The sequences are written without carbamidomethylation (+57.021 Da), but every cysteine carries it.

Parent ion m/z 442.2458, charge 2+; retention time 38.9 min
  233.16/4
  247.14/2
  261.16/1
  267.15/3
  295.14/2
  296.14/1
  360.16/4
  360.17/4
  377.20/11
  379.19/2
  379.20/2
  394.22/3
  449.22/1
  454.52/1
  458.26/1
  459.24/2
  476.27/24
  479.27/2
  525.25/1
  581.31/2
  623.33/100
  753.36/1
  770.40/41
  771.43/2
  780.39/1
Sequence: IFFVMAR
Match probability: 99%
Lower-ranked matches: none in contention
Theoretical neutral mass: 882.4786 Da; Mass error: -1.7 ppm; Intensity explained: 89%; Cleavages seen: 4 of 6; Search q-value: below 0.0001; Protein match: Amino acid transporter (CCNA_00435, A0A0H3C3Q5); Taxon: Caulobacter vibrioides; Measured neutral mass: 882.477 Da
Annotation:
a2+ 233.16
b2+ 261.16
FF-CO internal 267.15
FF internal 295.14
y3-NH3+ 360.17
y3+ 377.20
FVMA internal 449.22
y4-H2O+ 458.26
y4-NH3+ 459.24
y4+ 476.27
y5+ 623.33
y6+ 770.40

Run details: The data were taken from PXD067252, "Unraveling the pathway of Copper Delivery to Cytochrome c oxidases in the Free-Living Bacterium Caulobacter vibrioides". Species of origin: Caulobacter vibrioides NA1000. The digesting enzyme was trypsin. Spectra were acquired on timsTOF Pro.